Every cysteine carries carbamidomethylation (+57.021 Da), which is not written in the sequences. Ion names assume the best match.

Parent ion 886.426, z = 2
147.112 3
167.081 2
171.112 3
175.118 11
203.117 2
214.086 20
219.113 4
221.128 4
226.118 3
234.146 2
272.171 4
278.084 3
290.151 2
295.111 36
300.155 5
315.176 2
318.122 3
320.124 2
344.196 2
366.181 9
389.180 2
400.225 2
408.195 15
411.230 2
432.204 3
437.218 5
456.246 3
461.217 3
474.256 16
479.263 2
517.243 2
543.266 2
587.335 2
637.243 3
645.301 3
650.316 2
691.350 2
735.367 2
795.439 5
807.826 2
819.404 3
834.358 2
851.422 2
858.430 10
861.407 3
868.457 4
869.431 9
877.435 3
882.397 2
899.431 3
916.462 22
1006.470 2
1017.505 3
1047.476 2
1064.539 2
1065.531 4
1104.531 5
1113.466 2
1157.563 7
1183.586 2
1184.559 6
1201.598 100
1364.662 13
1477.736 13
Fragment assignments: 175.118 (y1) | 272.171 (y2) | 400.225 (y3) | 691.350 (y5) | 819.404 (y6) | 916.462 (y7) | 1017.505 (y8) | 1104.531 (y9) | 1201.598 (y10) | 1364.662 (y11) | 1477.736 (y12) | 295.111 (b2) | 408.195 (b3) | 899.431 (y7-NH3) | 1183.586 (y10-H2O) | 1184.559 (y10-NH3) | 344.196 (b3-CH4SO) | 877.435 (p-H2O++) | 226.118 (int(PQ)) | 389.180 (int(PQY)) | 645.301 (int(PQYQQ))
Proposed sequence: FM(ox)LYPSTPQYQQPR
ID confidence: 0.99
Modifications: oxidation on M2
Theoretical neutral mass: 1770.8399 Da
Explained intensity: 60%
Bonds covered: 11 of 13
Measured neutral mass: 1770.837 Da
Residues whose order the peaks leave open: F1-M2, Y10-Q11

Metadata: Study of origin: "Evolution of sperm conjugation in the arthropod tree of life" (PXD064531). Conditions of this sample: organism: Cuerna striata; material: spermatostyles (pooled from several males); extract: SDS-PAGE gel slice, in-gel tryptic digest; fraction: gel slice 3. Protease for the digest: trypsin. Instrument used: Orbitrap Fusion Lumos.